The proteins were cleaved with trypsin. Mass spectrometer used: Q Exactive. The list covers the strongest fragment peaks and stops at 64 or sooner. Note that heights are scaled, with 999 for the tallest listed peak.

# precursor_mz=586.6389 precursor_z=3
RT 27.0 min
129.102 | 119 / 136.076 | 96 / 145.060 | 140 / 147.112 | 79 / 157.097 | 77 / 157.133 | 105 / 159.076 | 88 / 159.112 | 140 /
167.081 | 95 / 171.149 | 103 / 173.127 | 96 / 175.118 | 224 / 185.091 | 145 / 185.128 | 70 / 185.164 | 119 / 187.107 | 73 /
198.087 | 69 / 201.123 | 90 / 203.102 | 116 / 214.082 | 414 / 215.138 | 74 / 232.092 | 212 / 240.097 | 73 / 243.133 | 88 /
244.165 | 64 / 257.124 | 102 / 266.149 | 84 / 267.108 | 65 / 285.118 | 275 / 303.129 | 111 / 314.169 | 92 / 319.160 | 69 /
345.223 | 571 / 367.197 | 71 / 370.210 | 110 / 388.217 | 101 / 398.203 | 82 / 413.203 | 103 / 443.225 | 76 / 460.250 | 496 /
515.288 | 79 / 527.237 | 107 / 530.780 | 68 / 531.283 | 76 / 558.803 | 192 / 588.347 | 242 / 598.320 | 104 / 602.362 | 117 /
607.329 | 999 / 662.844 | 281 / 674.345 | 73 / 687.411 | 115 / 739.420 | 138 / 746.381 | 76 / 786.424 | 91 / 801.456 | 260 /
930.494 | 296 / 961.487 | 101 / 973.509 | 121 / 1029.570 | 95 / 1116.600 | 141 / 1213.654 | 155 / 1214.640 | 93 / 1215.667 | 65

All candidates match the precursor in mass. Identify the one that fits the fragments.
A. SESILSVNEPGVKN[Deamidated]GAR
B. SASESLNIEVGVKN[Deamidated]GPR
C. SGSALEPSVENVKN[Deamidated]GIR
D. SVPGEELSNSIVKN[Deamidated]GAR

Result: C, SGSALEPSVENVKN[Deamidated]GIR.

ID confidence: high
Fragment annotation:
145.06: b2
157.10: internal PS-CO
157.13: internal AL-CO
159.08: internal SA
159.11: internal SV-CO
167.08: internal PS-H2O
175.12: y1
185.09: internal PS
185.13: internal AL
187.11: internal SV
214.08: b3-H2O
215.14: internal LE-CO
232.09: b3
243.13: internal LE
285.12: b4-H2O
303.13: b4
314.17: internal ALE
345.22: y3
398.20: b5-H2O
413.20: internal EPSV
443.23: y4-NH3
460.25: y4
515.29: y9++
558.80: y10++
588.35: y5
598.32: y11-H2O++
607.33: y11++
662.84: y12-H2O++
687.41: y6
801.46: y7
930.49: y8
1029.57: y9
1116.60: y10
1213.65: y11